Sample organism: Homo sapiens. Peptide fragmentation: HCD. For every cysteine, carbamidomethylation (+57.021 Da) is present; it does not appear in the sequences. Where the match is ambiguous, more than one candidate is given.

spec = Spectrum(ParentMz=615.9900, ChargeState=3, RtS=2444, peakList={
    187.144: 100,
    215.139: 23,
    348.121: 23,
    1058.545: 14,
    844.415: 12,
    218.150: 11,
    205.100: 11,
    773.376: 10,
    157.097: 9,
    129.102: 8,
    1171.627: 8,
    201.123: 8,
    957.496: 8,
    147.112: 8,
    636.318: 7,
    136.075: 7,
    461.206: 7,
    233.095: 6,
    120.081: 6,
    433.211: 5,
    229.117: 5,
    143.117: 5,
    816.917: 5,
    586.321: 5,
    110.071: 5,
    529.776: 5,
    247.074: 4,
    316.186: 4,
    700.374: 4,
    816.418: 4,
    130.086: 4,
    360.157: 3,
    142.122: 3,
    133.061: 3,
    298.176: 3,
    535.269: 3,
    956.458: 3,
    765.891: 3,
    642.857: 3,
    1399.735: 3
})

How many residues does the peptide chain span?
Length: 17 residues.

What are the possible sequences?
  TLTMDILTLAHTSTEAK - confident, 99%

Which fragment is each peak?
147.112 y1, 218.150 y2, 535.269 y5, 636.318 y6, 773.376 y7, 844.415 y8, 957.496 y9, 1058.545 y10, 529.776 y10++, 1171.627 y11, 586.321 y11++, 642.857 y12++, 1399.735 y13, 700.374 y13++, 765.891 y14++, 816.418 y15++, 215.139 b2, 316.186 b3, 129.102 y1-H2O, 130.086 y1-NH3, 201.123 y2-NH3, 298.176 b3-H2O, 187.144 a2, 205.100 int(TM-CO), 229.117 int(DI), 233.095 int(TM), 247.074 int(MD), 348.121 int(TMD), 360.157 int(MDI), 461.206 int(LTMD), 110.071 immonium H, 816.917 y15++ 13C

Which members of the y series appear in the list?
y1, y2, y5, y6, y7, y8, y9, y10, y11, y12, y13, y14 and y15.